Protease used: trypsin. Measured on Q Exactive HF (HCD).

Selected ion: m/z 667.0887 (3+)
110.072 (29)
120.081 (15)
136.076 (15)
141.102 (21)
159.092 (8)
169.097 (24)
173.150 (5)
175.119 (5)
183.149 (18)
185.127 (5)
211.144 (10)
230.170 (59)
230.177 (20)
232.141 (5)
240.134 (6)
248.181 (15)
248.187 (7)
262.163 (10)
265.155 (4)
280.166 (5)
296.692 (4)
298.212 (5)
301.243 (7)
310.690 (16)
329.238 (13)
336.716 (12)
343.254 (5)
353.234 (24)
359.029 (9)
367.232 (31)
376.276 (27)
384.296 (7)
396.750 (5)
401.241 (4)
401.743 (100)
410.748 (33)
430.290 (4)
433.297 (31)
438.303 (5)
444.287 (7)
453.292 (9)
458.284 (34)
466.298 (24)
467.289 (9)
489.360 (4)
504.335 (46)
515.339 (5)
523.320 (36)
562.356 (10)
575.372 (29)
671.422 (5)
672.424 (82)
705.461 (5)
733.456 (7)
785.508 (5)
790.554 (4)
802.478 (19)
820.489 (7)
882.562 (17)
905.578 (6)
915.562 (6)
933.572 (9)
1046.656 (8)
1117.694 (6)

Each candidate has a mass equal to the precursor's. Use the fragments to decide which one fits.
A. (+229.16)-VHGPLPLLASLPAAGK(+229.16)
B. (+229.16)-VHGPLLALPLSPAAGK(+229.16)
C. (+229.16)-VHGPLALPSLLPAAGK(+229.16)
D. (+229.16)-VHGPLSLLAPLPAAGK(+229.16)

D, namely (+229.16)-VHGPLSLLAPLPAAGK(+229.16).

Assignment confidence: very high
Annotation:
ion	m/z
b6-H2O++	401.74
y5	672.42
intact tag	230.17
y3	504.34
b3	523.32
b7-H2O++	458.28
b6++	410.75
y2	433.30
b5++	367.23
H immonium	110.07
y4	575.37
y1	376.28
internal AP	169.10
b2	466.30
internal AP-CO	141.10
b6-H2O	802.48
internal PL-CO	183.15
y7	882.56
b4++	310.69
b1	329.24
y5++	336.72
internal PL	211.14
b3++	262.16
b7++	467.29
b7	933.57
b8	1046.66
b5	733.46
a1	301.24
b6	820.49
b7-H2O	915.56
a7	905.58
b9	1117.69
internal PAA	240.13
y6	785.51
internal LLA	298.21
a2	438.30
internal LA	185.13
a5	705.46